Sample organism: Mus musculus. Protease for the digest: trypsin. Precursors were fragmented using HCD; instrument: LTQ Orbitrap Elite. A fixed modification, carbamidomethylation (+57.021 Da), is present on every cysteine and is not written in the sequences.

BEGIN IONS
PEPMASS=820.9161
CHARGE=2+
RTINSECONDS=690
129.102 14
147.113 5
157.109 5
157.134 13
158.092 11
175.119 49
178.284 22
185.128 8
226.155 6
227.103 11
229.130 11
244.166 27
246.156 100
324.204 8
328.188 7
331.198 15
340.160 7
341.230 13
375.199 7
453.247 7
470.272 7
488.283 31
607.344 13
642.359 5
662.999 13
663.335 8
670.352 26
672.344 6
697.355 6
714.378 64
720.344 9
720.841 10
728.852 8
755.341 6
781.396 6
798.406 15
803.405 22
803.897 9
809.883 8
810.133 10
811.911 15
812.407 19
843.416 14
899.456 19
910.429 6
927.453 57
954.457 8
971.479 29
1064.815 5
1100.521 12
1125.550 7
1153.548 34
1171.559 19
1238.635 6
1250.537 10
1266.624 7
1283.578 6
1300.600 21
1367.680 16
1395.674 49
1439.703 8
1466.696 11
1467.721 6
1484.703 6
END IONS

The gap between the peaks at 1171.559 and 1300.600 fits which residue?
Between the peaks lies a gap of 129.041, matching glutamate (E), for which the residue mass is 129.043.

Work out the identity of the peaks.
y1-H2O = 157.109 | a2 = 157.134 | y1-NH3 = 158.092 | y1 = 175.119 | b2 = 185.128 | internal EP = 227.103 | y2-NH3 = 229.130 | y2 = 246.156 | b3-NH3 = 324.204 | b3 = 341.230 | y3 = 375.199 | b4-NH3 = 453.247 | b4 = 470.272 | y4 = 488.283 | a6 = 642.359 | b6 = 670.352 | y6-NH3 = 697.355 | y6 = 714.378 | y12-NH3^2+ = 720.344 | y12-NH3^2+ isotope = 720.841 | y12^2+ = 728.852 | b7 = 798.406 | parent-H2O^2+ = 811.911 | parent-NH3^2+ = 812.407 | y7 = 843.416 | a8 = 899.456 | b8-NH3 = 910.429 | b8 = 927.453 | y8-NH3 = 954.457 | y8 = 971.479 | y9 = 1100.521 | a10 = 1125.550 | b10 = 1153.548 | y10 = 1171.559 | a11 = 1238.635 | b11 = 1266.624 | y11-NH3 = 1283.578 | y11 = 1300.600 | a12 = 1367.680 | b12 = 1395.674

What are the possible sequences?
ALREAEQEPELEAR
Match probability: 0.99
Alternatives: -

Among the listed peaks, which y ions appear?
y1, y2, y3, y4, y6, y7, y8, y9, y10, y11 and y12.

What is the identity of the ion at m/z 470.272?
Ion b4 is the peak at m/z 470.272: the first 4 residues (ALRE), charge 1+.

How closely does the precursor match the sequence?
The calculated value is m/z 820.9156, and the resulting error is +0.7 ppm.